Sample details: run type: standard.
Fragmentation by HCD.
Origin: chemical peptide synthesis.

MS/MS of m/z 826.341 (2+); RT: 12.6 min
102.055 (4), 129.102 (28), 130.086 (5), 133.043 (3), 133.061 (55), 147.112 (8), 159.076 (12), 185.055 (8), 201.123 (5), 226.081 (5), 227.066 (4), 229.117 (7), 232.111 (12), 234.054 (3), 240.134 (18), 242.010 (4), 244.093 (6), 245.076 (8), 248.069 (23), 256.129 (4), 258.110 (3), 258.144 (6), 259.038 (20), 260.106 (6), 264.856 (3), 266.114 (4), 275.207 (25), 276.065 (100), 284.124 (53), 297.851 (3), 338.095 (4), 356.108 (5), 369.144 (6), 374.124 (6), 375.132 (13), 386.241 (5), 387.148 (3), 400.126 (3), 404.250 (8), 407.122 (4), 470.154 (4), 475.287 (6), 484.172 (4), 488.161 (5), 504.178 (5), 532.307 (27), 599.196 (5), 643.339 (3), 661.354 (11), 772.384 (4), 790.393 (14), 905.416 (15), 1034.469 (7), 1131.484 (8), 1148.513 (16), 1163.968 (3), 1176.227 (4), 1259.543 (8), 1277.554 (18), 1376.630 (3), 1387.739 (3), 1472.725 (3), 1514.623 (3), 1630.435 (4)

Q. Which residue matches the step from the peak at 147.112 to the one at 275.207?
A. The residue mass of lysine (K) is 128.095, which matches the gap of 128.095.

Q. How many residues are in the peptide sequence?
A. A total of 14 residues.

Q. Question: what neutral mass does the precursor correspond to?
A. 1650.667 Da, where the mass equals 2 times (m/z − 1.00728).

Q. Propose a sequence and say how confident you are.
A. DC(cam)VENEDEEGAEKK [99%]

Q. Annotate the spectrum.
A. 102.06 imm(E), 129.10 y1-H2O, 130.09 y1-NH3, 133.04 imm(C(cam)), 147.11 y1, 201.12 VE-CO internal, 226.08 EN-H2O internal, 227.07 ED-H2O internal, 229.12 VE internal, 232.11 C(cam)V-CO internal, 240.13 EK-H2O internal, 244.09 EN internal, 245.08 ED internal, 248.07 a2, 258.11 EGA internal, 258.14 EK internal, 260.11 C(cam)V internal, 275.21 y2, 276.07 b2, 375.13 b3, 386.24 y3-H2O, 387.15 EEGA internal, 404.25 y3, 475.29 y4, 488.16 ENED internal, 504.18 b4, 532.31 y5, 643.34 y6-H2O, 661.35 y6, 772.38 y7-H2O, 790.39 y7, 905.42 y8, 1034.47 y9, 1131.48 y10-NH3, 1148.51 y10, 1259.54 y11-H2O, 1277.55 y11, 1376.63 y12

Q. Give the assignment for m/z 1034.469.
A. m/z 1034.469 is y9: the last 9 residues (EDEEGAEKK), charge 1+.

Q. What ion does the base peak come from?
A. That peak, m/z 276.065, is b2: the first 2 residues (DC), charge 1+.

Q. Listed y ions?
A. y1, y2, y3, y4, y5, y6, y7, y8, y9, y10, y11 and y12.